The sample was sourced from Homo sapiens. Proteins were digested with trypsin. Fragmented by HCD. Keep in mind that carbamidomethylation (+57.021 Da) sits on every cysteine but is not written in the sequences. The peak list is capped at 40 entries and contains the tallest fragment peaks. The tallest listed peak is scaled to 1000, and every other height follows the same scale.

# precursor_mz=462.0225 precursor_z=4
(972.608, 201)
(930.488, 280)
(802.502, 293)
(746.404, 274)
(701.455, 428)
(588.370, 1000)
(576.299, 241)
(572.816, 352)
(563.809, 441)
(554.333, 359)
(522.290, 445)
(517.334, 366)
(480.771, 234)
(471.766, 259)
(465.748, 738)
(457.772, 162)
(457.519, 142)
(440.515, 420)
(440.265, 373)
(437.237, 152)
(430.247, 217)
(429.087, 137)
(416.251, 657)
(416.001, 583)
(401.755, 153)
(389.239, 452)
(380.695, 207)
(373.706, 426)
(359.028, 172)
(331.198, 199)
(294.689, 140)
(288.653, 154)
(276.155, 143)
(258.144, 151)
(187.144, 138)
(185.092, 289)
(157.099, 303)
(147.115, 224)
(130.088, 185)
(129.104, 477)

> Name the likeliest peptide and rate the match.
SPHRPNAIGLTLAKLEK (99%)

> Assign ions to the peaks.
y1-NH3 (130.088), y1 (147.115), a2 (157.099), b2 (185.092), y2-H2O (258.144), y2 (276.155), y5 2+ (294.689), b7 2+ (380.695), y3 (389.239), y7 2+ (401.755), y15 4+ (416.001), y15 4+ iso1 (416.251), b8 2+ (437.237), y16 4+ (440.265), y16 4+ iso1 (440.515), parent-H2O 4+ (457.519), parent-H2O 4+ iso1 (457.772), b9 2+ (465.748), y4 (517.334), b10 2+ (522.290), y15 3+ (554.333), b11-H2O 2+ (563.809), b11 2+ (572.816), y5 (588.370), y6 (701.455), y7 (802.502), b9 (930.488), y9 (972.608)